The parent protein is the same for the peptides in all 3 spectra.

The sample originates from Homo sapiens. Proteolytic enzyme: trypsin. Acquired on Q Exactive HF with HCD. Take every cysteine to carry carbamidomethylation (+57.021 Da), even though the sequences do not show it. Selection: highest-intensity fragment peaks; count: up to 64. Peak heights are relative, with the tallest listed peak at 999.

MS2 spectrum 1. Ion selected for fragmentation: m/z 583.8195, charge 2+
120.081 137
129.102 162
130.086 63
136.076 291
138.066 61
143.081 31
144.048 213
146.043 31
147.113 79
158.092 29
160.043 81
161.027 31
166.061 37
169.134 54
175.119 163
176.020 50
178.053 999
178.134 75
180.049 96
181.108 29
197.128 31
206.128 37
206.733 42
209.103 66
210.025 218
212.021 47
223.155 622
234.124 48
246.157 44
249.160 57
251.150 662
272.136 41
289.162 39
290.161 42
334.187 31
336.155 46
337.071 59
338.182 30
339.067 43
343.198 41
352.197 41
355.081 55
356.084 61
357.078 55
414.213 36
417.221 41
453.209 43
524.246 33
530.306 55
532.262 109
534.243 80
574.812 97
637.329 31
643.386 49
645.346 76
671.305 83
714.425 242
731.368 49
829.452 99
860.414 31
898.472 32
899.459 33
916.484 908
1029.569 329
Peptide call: HLSDALLQNR
Conf.: confident
Other possibilities: none in contention
Annotated peaks: 158.092: y1-NH3, 175.119: y1, 223.155: a2, 251.150: b2, 272.136: y2-NH3, 289.162: y2, 338.182: b3, 417.221: y3, 453.209: b4, 524.246: b5, 530.306: y4, 574.812: p-H2O++, 637.329: b6, 643.386: y5, 714.425: y6, 829.452: y7, 898.472: y8-H2O, 899.459: y8-NH3, 916.484: y8, 1029.569: y9

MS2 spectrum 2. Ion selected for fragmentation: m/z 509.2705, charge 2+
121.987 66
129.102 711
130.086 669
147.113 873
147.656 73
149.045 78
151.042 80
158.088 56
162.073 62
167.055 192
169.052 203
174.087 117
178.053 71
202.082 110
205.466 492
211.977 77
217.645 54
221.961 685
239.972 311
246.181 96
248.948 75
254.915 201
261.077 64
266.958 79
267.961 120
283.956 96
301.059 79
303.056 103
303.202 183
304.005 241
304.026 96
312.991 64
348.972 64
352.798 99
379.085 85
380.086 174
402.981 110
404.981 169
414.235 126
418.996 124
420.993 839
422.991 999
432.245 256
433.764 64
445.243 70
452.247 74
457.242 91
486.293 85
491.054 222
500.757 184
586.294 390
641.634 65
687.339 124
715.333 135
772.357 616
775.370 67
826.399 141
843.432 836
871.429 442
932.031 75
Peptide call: NSLRDEGVK
Conf.: confident
Other possibilities: none in contention
Annotated peaks: 129.102: y1-H2O, 130.086: y1-NH3, 147.113: y1, 174.087: a2, 202.082: b2, 246.181: y2, 303.202: y3, 414.235: y4-H2O, 432.245: y4, 452.247: y8++, 500.757: p-NH3++, 586.294: b5, 687.339: a6, 715.333: b6, 772.357: b7, 843.432: a8, 871.429: b8

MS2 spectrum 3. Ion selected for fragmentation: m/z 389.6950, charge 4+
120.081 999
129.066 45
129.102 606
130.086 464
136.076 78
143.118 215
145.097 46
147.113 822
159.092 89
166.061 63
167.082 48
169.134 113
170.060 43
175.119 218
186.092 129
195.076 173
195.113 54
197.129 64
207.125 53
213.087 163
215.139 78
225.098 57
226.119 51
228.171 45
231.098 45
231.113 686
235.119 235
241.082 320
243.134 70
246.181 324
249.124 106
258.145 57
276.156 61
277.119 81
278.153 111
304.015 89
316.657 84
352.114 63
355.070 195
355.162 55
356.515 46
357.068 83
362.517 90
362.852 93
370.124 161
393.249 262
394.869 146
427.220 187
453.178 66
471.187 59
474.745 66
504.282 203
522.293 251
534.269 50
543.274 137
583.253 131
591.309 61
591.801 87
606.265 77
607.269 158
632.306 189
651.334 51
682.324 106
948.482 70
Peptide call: EFPPHSTKPQEMK
Conf.: confident
Other possibilities: none in contention
Annotated peaks: 120.081: immonium F, 129.102: y1-H2O, 130.086: y1-NH3, 147.113: y1, 249.124: a2, 277.119: b2, 278.153: y2, 316.657: y5++, 355.162: int PQE, 362.517: y9+++, 362.852: y9+++ isotope, 394.869: y10+++, 427.220: y11+++, 474.745: y8++, 534.269: y9-H2O++, 543.274: y9++, 591.801: y10++, 632.306: y5, 948.482: y8

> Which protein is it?
NACHT, LRR and PYD domains-containing protein 13 (NLRP13, Q86W25).

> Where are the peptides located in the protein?
EFPPHSTKPQEMK (555-567), HLSDALLQNR (886-895), NSLRDEGVK (905-913).

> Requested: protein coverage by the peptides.
Coverage 3% (32/1043 residues).